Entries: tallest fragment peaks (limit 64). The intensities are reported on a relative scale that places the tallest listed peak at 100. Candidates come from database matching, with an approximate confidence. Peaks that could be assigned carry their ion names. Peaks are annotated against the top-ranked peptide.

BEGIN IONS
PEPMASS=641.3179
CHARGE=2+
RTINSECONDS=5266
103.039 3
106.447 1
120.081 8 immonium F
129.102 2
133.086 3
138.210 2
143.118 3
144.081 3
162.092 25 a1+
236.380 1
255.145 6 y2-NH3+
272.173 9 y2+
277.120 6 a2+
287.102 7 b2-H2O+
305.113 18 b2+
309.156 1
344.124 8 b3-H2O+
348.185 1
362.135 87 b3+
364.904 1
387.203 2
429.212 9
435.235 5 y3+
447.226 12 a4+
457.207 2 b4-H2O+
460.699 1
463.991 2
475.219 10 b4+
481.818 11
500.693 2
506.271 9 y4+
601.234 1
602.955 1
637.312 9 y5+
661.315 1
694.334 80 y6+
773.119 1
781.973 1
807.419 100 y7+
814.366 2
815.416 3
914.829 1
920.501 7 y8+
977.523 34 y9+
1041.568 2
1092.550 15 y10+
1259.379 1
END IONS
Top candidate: [Acetyl]-FDGILGMAYPR (confidence 0.99)
Precursor mass error: -0.9 ppm | Matched intensity: 88% | Source protein: Cathepsin D (CTSD, P07339) | Position in protein: 195-205 | Stretches of unproven order: P10-R11

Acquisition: The sample was sourced from Homo sapiens. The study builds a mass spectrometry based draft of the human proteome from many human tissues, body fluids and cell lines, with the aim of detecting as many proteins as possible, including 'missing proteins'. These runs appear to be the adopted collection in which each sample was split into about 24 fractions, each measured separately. For digestion, trypsin was used. Peptides were fragmented with HCD.